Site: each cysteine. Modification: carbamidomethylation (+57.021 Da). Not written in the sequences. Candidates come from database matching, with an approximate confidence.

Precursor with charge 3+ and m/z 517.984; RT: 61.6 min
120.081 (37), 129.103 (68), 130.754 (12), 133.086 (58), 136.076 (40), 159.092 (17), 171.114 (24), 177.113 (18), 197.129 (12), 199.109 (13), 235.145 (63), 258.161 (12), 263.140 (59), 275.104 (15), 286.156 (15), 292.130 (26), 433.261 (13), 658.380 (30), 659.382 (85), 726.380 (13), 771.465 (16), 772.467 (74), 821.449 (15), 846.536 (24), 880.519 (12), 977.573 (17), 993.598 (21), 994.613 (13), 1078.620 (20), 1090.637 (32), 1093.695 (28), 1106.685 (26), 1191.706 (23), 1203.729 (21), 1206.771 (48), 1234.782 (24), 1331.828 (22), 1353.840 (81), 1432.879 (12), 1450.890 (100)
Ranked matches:
* TPFLVVRHQLLKT (99%)
Modified residues: none | Formula: C73H122N20O17 | Intensity explained: 32% | Bond coverage: 8 of 12 | Protein match: Cytochrome c oxidase subunit 7C, mitochondrial (COX7C, P15954) | Position in protein: 51-63 | Species: Homo sapiens | Observed mass: 1550.930 Da | Stretches of unproven order: V6-Q9, L11-K12
Peak labels:
120.081,imm. F
171.114,a2
199.109,b2
994.613,y8
1078.620,b9
1093.695,y9
1191.706,b10
1206.771,y10
1353.840,y11
1432.879,b12
1450.890,y12

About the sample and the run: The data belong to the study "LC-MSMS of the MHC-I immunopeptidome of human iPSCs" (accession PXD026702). Derived from Homo sapiens. Sample details: strain: Fibro-iPSC; material: cells; treatment: untreated; extract: MHC class I immunoprecipitation (W6/32). The peptides were measured without protease digestion. For these measurements the instrument was Q Exactive HF.